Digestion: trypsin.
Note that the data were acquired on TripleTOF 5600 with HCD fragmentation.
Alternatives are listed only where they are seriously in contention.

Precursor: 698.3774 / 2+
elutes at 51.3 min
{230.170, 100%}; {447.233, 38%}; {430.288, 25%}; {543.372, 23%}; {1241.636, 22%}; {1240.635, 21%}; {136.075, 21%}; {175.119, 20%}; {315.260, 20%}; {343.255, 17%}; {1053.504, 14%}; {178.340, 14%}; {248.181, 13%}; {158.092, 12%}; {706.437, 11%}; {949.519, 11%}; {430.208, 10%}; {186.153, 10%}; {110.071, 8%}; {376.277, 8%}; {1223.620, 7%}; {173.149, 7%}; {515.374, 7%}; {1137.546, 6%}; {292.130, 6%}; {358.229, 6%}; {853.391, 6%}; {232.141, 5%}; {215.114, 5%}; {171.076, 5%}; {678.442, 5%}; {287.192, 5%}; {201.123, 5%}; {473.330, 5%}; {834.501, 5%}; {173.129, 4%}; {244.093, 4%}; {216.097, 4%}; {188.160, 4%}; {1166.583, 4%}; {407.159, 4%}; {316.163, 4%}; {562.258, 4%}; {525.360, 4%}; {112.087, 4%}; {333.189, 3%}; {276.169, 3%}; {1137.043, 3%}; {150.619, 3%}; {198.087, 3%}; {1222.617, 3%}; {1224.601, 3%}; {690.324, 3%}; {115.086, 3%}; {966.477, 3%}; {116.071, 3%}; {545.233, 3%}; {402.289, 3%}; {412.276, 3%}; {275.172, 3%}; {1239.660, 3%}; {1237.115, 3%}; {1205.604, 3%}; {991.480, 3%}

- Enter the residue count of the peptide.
  Number of residues: 10.

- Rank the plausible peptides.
  1. (+229.16)-ISLYQDNTGR, probability 99%

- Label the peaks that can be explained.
    112.087 immonium R-NH3
  136.075 immonium Y
  158.092 y1-NH3
  173.129 internal SL-CO
  175.119 y1
  198.087 internal NT-H2O
  201.123 internal SL
  215.114 y2-NH3
  216.097 internal NT
  230.170 cleaved tag
  232.141 y2
  244.093 internal QD
  292.130 internal YQ
  315.260 a1
  316.163 y3-NH3
  333.189 y3
  343.255 b1
  402.289 a2
  407.159 internal YQD
  412.276 b2-H2O
  430.208 y4-NH3
  430.288 b2
  447.233 y4
  515.374 a3
  525.360 b3-H2O
  543.372 b3
  545.233 y5-NH3
  562.258 y5
  678.442 a4
  690.324 y6
  706.437 b4
  834.501 b5
  853.391 y7
  949.519 b6
  966.477 y8
  1053.504 y9

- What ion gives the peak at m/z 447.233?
  The annotation at m/z 447.233 is y4, which stands for the last 4 residues (NTGR), charge 1+.

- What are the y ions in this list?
  y1, y2, y3, y4, y5, y6, y7, y8 and y9.

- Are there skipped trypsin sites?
  It has none.

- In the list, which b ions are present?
  b1, b2, b3, b4, b5 and b6.